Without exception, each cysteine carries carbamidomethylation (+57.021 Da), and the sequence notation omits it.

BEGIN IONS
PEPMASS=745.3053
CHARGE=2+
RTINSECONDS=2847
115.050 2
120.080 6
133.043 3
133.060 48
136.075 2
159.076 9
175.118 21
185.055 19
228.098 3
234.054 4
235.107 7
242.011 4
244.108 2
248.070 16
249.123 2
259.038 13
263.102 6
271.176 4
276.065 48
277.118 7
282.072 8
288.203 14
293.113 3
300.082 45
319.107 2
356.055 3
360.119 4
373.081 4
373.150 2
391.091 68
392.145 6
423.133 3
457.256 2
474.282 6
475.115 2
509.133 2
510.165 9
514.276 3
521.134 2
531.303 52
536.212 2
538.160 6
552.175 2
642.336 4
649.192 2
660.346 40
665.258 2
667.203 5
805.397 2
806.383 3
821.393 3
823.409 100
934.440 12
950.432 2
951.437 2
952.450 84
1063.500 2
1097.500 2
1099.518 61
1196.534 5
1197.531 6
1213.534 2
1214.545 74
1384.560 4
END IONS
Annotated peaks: {"823.409": "y6", "952.450": "y7", "1214.545": "y9", "391.091": "b3", "1099.518": "y8", "531.303": "y4", "276.065": "b2", "660.346": "y5", "175.118": "y1", "248.070": "a2", "288.203": "y2", "934.440": "y7-H2O", "510.165": "a4", "235.107": "int(DF-CO)", "277.118": "int(FE)", "474.282": "y3", "538.160": "b4", "392.145": "int(DFE)", "120.080": "imm. F", "1197.531": "y9-H2O 13C", "263.102": "int(DF)", "1196.534": "y9-H2O", "667.203": "b5", "271.176": "y2-NH3", "642.336": "y5-H2O", "373.081": "b3-H2O", "423.133": "int(CDF)", "133.043": "imm. C(cam)", "293.113": "int(EY)", "514.276": "y4-NH3", "806.383": "y6-NH3", "244.108": "int(GW)", "136.075": "imm. Y", "552.175": "int(CDFE)", "805.397": "y6-H2O", "373.150": "int(EGW)", "249.123": "int(FE-CO)", "457.256": "y3-NH3", "536.212": "int(YEGW)", "649.192": "b5-H2O"}
Possible peptides:
1) DCDFEYEGWIR (99%)
Formula: C66H88N16O22S; Precursor error: -1.3 ppm; Residues whose order the peaks leave open: D1-C2

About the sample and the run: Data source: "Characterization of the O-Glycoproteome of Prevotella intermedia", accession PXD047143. The origin of the sample is Prevotella intermedia ATCC 25611 = DSM 20706. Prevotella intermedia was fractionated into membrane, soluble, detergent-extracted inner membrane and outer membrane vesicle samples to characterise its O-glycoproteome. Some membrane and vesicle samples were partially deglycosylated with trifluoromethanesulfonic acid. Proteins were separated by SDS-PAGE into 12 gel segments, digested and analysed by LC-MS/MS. The sample: strain: ATCC 25611. Proteolysis: trypsin. Instrument used: Orbitrap Fusion Lumos.